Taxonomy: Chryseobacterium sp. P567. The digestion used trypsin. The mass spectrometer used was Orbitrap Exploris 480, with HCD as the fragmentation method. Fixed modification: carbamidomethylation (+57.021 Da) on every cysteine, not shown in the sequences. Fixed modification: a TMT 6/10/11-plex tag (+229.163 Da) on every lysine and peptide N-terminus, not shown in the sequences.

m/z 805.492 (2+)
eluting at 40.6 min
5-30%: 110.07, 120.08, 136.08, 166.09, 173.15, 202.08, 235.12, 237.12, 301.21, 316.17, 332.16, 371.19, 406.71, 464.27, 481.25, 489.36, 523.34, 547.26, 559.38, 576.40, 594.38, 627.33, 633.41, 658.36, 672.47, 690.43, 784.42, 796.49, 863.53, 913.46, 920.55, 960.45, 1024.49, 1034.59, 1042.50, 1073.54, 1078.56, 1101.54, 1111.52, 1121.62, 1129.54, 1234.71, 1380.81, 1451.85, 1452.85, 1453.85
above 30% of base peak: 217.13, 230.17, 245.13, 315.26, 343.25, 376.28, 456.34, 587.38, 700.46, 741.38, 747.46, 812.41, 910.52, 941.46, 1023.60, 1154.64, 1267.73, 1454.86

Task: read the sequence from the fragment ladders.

Since the precursor at m/z 805.492 has charge 2+, its neutral mass is 1608.969 Da.

y ladder from the C-terminus, baseline water + proton = 19.018:
y1 376.28: +357.26 = K(+229.16)
y2 489.36: +113.08 = L/I
y4 633.41: +144.05 = perhaps G + S (order unknown)
y5 690.43: +57.02 = G
y6 747.46: +57.03 = G
y7 910.52: +163.06 = Y
y8 1023.60: +113.08 = L/I
y9 1154.64: +131.04 = M
y10 1267.73: +113.09 = L/I
Taking the last y ion from MH+ leaves 342.25 = L/I with the terminal +229.16

b series, N-terminal end first, starting from the mass of a proton (1.007):
b1 343.25: +342.24 = L/I with the terminal +229.16
b2 456.34: +113.09 = L/I
b3 587.38: +131.04 = M
b4 700.46: +113.08 = L/I
b5 863.53: +163.07 = Y
b6 920.55: +57.02 = G
b ion 1034.59: +114.04 = a gap consistent with N, or G + G
b ion 1121.62: +87.03 = S
b ion 1234.71: +113.09 = L/I
Final b -> MH+ less water: 357.26 = K(+229.16)

From b 1034.59, y 633.41 and the neutral mass: 57.02 = G

Peptide: ILMIYGGGSIK | calculated mass: 1608.968 Da. Note that the steps do not separate L from I.

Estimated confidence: 99%
Peak labels: 376.28 y1; 489.36 y2; 633.41 y4; 690.43 y5; 747.46 y6; 910.52 y7; 1023.60 y8; 1154.64 y9; 1267.73 y10; 343.25 b1; 456.34 b2; 587.38 b3; 700.46 b4; 863.53 b5; 920.55 b6; 1034.59 b8; 1121.62 b9; 1234.71 b10; 315.26 a1; 559.38 a3; 672.47 a4; 796.49 parent-H2O++; 136.08 imm(Y); 230.17 whole tag